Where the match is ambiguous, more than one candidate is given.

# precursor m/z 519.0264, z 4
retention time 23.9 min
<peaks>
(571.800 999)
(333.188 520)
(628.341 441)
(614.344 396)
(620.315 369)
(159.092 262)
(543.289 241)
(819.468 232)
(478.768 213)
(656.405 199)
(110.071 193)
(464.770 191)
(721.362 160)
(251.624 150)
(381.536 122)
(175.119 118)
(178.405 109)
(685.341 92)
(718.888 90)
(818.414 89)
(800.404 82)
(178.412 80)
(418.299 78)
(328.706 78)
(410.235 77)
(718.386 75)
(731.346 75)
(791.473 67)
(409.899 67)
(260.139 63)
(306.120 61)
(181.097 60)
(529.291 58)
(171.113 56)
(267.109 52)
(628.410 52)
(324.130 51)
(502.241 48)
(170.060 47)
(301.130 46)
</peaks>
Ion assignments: 175.119 (y1); 333.188 (y3); 260.139 (y4²⁺); 620.315 (y5); 721.362 (y6); 818.414 (y7); 418.299 (b1); 656.405 (b3); 328.706 (b3²⁺); 819.468 (b4); 410.235 (b4²⁺); 478.768 (b5²⁺); 543.289 (b6²⁺); 571.800 (b7²⁺); 381.536 (b7³⁺); 628.341 (b8²⁺); 502.241 (y4-NH3); 251.624 (y4-NH3²⁺); 800.404 (y7-H2O); 718.386 (b10-H2O²⁺); 628.410 (a3); 791.473 (a4); 171.113 (GL internal); 267.109 (HE internal); 301.130 (HY internal); 306.120 (HEG-H2O internal); 324.130 (HEG internal); 110.071 (Imm-H); 159.092 (Imm-W); 718.888 (b10-H2O²⁺ iso1)
Candidate: [TMTpro]-LTHYHEGLPTTWGTR, probability 0.99
Modified residues: a TMTpro tag on the N-terminus
Chemical formula: C88[13C]7H142N24[15N]2O26
Theoretical neutral mass: 2072.0764 Da
Precursor error: +0.0 ppm
Intensity explained: 82%
Bond coverage: 12 of 14
From protein: Multifunctional procollagen lysine hydroxylase and glycosyltransferase LH3 (PLOD3, O60568)
Residues: 715-729
Order not fixed by the main ion series: T2-H3, G13-T14

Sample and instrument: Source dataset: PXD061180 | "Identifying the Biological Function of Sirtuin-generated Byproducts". Species sampled: Homo sapiens. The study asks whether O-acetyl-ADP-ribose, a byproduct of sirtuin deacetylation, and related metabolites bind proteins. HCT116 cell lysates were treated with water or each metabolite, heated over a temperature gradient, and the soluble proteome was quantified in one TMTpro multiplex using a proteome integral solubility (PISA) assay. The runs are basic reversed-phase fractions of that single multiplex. Experimental condition: strain: HCT116; material: cell lysate; extract: soluble fraction after 48-58 °C heat gradient; multiplexed treatments: water control, O-acetyl-ADP-ribose, ADP-ribose, nicotinamide, NAD, AMP (1 mM each). Proteins were digested with trypsin. The instrument in this experiment was Orbitrap Fusion Lumos; ions were fragmented by HCD.